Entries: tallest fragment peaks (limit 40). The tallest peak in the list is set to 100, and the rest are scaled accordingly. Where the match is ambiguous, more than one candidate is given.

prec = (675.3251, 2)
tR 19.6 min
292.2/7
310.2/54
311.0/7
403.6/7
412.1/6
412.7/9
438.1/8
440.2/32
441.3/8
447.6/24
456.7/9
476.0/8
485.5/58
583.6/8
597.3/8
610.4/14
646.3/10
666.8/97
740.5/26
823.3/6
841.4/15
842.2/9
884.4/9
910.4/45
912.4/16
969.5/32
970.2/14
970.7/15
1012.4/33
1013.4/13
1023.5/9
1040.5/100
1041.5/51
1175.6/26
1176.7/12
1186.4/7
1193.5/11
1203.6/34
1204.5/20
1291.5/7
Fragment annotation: {"y2": 310.2, "y4": 438.1, "y6": 610.4, "y9": 910.4, "y12": 1193.5, "y12++": 597.3, "b4": 440.2, "b8": 841.4, "b9": 912.4, "b9++": 456.7, "b10": 969.5, "b10++": 485.5, "b11": 1040.5, "b12": 1203.6, "y2-H2O": 292.2, "b8-H2O": 823.3, "b11-NH3": 1023.5, "b12-NH3": 1186.4, "a9": 884.4, "y12-H2O or a12": 1175.6, "precursor-H2O++": 666.8, "b4 isotope": 441.3, "b8 isotope": 842.2, "b11 isotope": 1041.5, "b12 isotope": 1204.5}
ID: RPADGNETAGAYK (near certain)
Modifications: none; Elemental formula: C56H88N18O21; Error: -1.1 ppm; Bond coverage: 8 of 12; Measured neutral mass: 1348.636 Da; Termini: one end was not made by the enzyme; Residues whose order the peaks leave open: P2-D4, G5-E7

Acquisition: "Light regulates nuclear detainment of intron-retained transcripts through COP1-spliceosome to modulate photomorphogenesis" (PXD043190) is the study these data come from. This one is from Arabidopsis thaliana. Immunoprecipitation of tagged DCS proteins, on-bead Lys-C/trypsin digestion, StageTip cleanup; Easy-nLC 1200 with a 35 cm C18 column, 75 min gradient; Orbitrap Eclipse DDA with HCD fragmentation and ion-trap MS2. Sample details: genotype: DCS5 overexpression (YFP tag); treatment: immunoprecipitation bait DCS5 (YFP tag). Cleaved with trypsin. Ions fragmented via HCD. Fragment m/z values are accurate only to about 0.5.